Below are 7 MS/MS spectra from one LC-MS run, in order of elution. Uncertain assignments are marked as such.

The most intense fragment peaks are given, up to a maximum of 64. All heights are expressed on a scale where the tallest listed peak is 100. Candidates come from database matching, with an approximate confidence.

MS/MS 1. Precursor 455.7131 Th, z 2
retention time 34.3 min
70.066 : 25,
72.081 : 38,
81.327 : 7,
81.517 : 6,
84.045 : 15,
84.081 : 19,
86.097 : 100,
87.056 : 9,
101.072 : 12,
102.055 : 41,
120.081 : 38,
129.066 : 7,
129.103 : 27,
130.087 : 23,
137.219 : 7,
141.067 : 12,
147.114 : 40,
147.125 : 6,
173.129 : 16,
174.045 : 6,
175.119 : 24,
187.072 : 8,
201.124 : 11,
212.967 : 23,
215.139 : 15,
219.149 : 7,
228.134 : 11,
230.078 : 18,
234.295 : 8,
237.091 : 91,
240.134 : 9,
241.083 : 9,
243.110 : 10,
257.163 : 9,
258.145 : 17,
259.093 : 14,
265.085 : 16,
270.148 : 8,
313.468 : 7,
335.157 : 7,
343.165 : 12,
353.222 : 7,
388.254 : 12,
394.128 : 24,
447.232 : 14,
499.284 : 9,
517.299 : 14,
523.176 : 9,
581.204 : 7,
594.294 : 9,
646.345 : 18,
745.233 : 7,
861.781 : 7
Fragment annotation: y(1) +K (147.114), y(3) +LQ (388.254), y(4) +E (517.299), y(5) +E (646.345), b(2) +C(+47.98)L (265.085), b(3) +E (394.128), b(4) +E (523.176), y(1)-H2O (129.103), y(1)-NH3 (130.087), y(2)-H2O (257.163), y(2)-NH3 (258.145), y(4)-H2O (499.284), a(2) (237.091), int. EE-H2O (241.083), int. EE (259.093), immonium E-H2O (84.045), immonium K-NH3 (84.081), immonium L/I (86.097), immonium Q (101.072), immonium E (102.055)
Candidates, best first:
- C(+47.98)LEELQK (0.85)
- none of these (0.15)
PTMs: trioxidation on C1 | Molecular formula: C36H63N9O16S | Explained intensity: 56% | From protein: Proteasome subunit beta type-2 (PSMB2, Q5E9K0) | Taxon: Bos taurus

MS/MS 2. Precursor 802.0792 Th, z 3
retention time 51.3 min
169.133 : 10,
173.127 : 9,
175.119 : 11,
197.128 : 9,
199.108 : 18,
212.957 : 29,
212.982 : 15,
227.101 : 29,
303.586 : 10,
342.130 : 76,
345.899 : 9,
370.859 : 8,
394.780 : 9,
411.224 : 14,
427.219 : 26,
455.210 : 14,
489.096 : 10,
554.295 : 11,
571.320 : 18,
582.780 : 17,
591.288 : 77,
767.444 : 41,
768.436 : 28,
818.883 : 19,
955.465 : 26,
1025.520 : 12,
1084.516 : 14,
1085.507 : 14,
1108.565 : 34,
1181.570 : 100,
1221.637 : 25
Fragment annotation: y(3) +YTK (411.224), y(8) (955.465), y(9) +E (1084.516), y(10) +P (1181.570), y(10)++ (591.288), b(5) (571.320), b(7) +PV (767.444), b(10) +PED (1108.565), b(11) +I (1221.637), y(10)-NH3++ (582.780), b(2)-NH3 (199.108), b(5)-NH3 (554.295), int. PV-CO (169.133), int. PV (197.128), int. PE (227.101), int. PED (342.130), int. PEDI (455.210)
Candidates, best first:
- SKNQLPVPEDIPENTETVYTK with an M+2 precursor (0.90)
PTMs: none | Molecular formula: C105H168N26O38 | Explained intensity: 72% | From protein: Solute carrier family 23 member 1 (SLC23A1, A0AAA9TVF2) | Taxon: Bos taurus

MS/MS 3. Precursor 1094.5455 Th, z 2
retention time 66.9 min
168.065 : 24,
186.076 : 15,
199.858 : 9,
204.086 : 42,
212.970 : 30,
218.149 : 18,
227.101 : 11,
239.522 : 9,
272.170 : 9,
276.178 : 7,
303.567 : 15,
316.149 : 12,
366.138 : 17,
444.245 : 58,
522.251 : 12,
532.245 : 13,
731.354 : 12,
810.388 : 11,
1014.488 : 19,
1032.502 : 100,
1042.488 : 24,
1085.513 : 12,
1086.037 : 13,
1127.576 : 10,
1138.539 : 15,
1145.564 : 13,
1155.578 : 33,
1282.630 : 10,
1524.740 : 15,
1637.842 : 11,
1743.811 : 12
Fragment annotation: y(2) +AK (218.149), y(4) +PE (444.245), y(7) +GTE (731.354), y(10) +PGF (1032.502), y(11) +L (1145.564), y(12) +H (1282.630), y(14) +NQ (1524.740), y(15) +L (1637.842), b(3) +SLD (316.149), b(9) (1042.488), b(10) +L (1155.578), b(16) (1743.811), y(10)-H2O (1014.488), y(11)-H2O (1127.576), b(5)-H2O (532.245), b(10)-NH3 (1138.539), parent-NH3++ (1085.513), int. EP (227.101)
Candidates, best first:
- SLDAYLNQHLPGFGTEPEAK with an M+1 precursor (0.90)
PTMs: none | Molecular formula: C98H147N25O32 | Explained intensity: 65% | From protein: Acyl-CoA dehydrogenase family member 11 (ACAD11, Q0P5G8) | Taxon: Bos taurus

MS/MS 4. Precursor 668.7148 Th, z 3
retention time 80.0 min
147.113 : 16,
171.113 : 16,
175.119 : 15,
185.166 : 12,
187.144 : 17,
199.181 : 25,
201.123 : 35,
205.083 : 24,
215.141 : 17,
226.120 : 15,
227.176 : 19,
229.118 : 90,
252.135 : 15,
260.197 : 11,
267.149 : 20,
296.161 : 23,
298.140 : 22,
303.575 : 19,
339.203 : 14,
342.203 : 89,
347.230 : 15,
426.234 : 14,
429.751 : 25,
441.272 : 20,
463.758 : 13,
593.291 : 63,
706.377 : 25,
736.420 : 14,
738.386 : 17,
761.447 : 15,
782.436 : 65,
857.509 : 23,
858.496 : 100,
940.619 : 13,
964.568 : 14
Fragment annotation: y(1) +K (147.113), y(2) +L (260.197), y(3) +S (347.230), y(7) (761.447), y(8) +P (858.496), y(8)++ (429.751), y(15)++ (782.436), b(2) +VE (229.118), b(3) +L (342.203), b(4) +V (441.272), b(7) +PPT (736.420), a(2) (201.123), int. PPT (296.161), int. PAE (298.140), int. PPTPAE (593.291)
Candidates, best first:
- VELVPPTPAEIPTAIQ(+0.98)SLK (0.95)
PTMs: deamidation on Q16 | Molecular formula: C92H154N20O29 | Explained intensity: 64%

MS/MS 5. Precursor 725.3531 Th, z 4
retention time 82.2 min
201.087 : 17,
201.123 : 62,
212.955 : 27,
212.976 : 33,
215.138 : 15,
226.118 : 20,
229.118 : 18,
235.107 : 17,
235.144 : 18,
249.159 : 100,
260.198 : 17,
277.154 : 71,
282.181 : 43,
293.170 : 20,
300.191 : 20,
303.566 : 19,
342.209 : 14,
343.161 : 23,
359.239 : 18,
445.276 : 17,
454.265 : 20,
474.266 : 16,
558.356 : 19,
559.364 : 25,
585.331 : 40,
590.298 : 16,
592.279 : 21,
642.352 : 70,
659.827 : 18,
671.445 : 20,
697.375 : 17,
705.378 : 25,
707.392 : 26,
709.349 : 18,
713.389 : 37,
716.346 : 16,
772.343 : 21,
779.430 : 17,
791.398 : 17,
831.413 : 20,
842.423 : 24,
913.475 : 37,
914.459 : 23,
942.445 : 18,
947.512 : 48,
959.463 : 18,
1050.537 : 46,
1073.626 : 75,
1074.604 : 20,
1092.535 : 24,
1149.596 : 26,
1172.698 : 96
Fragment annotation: y(3) +AIR (359.239), y(5) +PE (585.331), y(5)++ (293.170), y(6) +G (642.352), y(7) +A (713.389), y(8) +E (842.423), y(9) +A (913.475), b(2) +SL (201.123), y(3)-NH3 (342.209), int. AGP (226.118)
Candidates, best first:
- SLGTGM(+15.99)MLSSWATSSIEEVAEAGPEAIR with an M+2 precursor (0.40)
- SLGTGMM(+15.99)LSSWATSSIEEVAEAGPEAIR with an M+2 precursor (0.40)
- SLGTGMMLSSW(+15.99)ATSSIEEVAEAGPEAIR with an M+2 precursor (0.05)
The doubt is over which residue is modified.
From protein: (S)-2-hydroxy-acid oxidase (HAO1, E1BC79) | Taxon: Bos taurus

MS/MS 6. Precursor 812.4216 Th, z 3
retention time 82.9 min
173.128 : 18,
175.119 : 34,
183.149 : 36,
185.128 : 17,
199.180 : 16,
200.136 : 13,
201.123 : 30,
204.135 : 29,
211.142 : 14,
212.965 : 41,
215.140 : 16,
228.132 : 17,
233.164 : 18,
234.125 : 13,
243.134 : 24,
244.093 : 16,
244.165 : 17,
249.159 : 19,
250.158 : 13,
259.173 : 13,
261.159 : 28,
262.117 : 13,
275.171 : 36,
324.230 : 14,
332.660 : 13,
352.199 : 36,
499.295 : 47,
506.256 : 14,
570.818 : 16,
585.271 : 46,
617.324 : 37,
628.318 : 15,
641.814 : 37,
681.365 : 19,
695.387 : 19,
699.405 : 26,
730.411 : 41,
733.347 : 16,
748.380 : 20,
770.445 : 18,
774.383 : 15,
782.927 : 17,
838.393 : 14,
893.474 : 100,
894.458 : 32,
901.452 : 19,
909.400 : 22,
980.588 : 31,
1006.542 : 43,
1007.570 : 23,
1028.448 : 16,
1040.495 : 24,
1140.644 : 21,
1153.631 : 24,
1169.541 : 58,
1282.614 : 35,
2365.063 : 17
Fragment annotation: y(2) +GK (204.135), y(3) +A (275.171), y(6) +NEV (617.324), y(7) +L (730.411), y(8) +Y (893.474), y(9) +L (1006.542), y(10) +F (1153.631), b(11) (1040.495), b(12) +E (1169.541), b(12)++ (585.271), b(13) +L (1282.614), b(13)++ (641.814), b(10)-H2O (909.400), int. VAG (228.132)
Candidates, best first:
- VGDGTTHSTALELFLYLNEVAGK (0.90)
PTMs: none | Molecular formula: C109H171N27O36 | Explained intensity: 38% | From protein: Argininosuccinate synthase (ASS1, P14568) | Taxon: Bos taurus

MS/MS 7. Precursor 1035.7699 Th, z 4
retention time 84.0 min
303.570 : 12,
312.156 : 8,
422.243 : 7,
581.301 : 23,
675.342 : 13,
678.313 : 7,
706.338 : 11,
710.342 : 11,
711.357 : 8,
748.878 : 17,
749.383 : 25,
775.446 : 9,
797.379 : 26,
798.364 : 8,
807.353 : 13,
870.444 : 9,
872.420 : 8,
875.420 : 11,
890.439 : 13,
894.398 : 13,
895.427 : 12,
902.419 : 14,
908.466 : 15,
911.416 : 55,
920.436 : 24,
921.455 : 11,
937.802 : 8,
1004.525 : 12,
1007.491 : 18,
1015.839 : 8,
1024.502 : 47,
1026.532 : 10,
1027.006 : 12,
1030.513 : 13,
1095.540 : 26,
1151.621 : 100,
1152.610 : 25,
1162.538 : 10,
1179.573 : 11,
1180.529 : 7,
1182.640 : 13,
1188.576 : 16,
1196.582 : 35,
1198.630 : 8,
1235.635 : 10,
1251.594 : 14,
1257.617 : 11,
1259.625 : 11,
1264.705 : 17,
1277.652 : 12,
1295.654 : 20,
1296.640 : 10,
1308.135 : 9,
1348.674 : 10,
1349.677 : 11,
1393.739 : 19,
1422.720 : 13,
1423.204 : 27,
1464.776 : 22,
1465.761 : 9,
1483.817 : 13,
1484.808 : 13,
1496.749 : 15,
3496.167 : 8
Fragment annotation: y(5) (581.301), y(6) +E (710.342), y(7) +S (797.379), y(8) +N (911.416), y(9) +L (1024.502), y(10) +A (1095.540), y(11) +T (1196.582), y(12) +V (1295.654), y(28)+++ (1007.491), y(33)+++ (1188.576), b(8) (775.446), b(12) (1235.635), b(13) +N (1349.677), b(13)++ (675.342), b(14) +F (1496.749), b(14)++ (748.878), b(19)++ (1030.513), b(27)++ (1423.204), b(29)+++ +VT (1015.839), y(8)-NH3 (894.398), y(11)-NH3 (1179.573), y(12)-H2O (1277.652), y(13)-H2O (1348.674), b(5)-H2O (422.243), b(14)++ M+1 (749.383)
Candidates, best first:
- AALPSHVVTMLDNFPTN(+0.98)LHPMSQLSAAVTALNSESTFAR (0.60)
- AALPSHVVTMLDNFPTNLHPMSQLSAAVTALNSESTFAR with an M+1 precursor (0.20)
- none of these (0.20)
Deamidation and a 13C precursor both add about 1 Da.

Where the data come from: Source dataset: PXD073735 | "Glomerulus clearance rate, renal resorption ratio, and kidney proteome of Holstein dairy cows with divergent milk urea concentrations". The sample comes from Bos taurus. Sample details: strain: German Holstein; material: kidney cortex and medulla; medium: total mixed ration, 15% crude protein. Enzymatic digestion was performed using trypsin. Run on Q Exactive HF.